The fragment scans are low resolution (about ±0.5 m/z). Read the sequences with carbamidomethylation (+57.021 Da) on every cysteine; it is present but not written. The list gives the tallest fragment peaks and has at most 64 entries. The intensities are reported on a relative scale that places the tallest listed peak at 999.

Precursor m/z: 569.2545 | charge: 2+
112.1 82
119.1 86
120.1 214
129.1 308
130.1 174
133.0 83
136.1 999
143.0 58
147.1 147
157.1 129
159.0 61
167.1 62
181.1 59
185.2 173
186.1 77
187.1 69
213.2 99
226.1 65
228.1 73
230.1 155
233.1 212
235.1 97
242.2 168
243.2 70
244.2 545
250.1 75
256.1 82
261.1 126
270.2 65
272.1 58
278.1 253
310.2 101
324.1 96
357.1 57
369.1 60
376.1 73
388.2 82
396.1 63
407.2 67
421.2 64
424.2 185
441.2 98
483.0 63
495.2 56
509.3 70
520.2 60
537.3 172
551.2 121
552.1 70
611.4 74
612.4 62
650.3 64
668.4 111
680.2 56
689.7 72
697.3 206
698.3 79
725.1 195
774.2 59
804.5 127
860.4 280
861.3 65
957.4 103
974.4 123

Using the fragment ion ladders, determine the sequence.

The precursor sits at m/z 569.2545 with charge 2+, so the neutral mass is 1136.494 Da.

Start at 19.018 (water plus a proton) and follow the y series from the C-terminus:
y1 147.1: +128.1 = K/Q
y2 310.2: +163.1 = Y
y3 424.2: +114.0 = N
y4 537.3: +113.1 = L/I
y5 697.3: +160.0 = C(+57.02)
y6 860.4: +163.1 = Y
Beyond the last y ion, up to the whole peptide (MH+): 277.1 = a gap consistent with N + Y

The b ladder begins at 1.007 (a proton) and is read from the N-terminus:
b2 278.1: +277.1 = a gap consistent with N + Y
b3 441.2: +163.1 = Y

Putting the steps together: {277.1}YCLNY(K/Q). This is not a full sequence. Each L may be isoleucine.

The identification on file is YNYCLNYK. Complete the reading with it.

277.1: YN, 277.106 by calculation
Its calculated mass is 1136.496 Da, and the precursor gives 1136.494.

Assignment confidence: 99%
Labelled peaks: y1 = 147.1 | y2 = 310.2 | y3 = 424.2 | y4 = 537.3 | y5 = 697.3 | y6 = 860.4 | b2 = 278.1 | b3 = 441.2 | y1-H2O = 129.1 | y3-NH3 = 407.2 | y4-NH3 = 520.2 | y5-NH3 = 680.2 | y7-NH3 = 957.4 | b2-NH3 = 261.1 | a2 = 250.1 | y7 or b7-NH3 = 974.4 | y5 M+1 = 698.3 | y6 M+1 = 861.3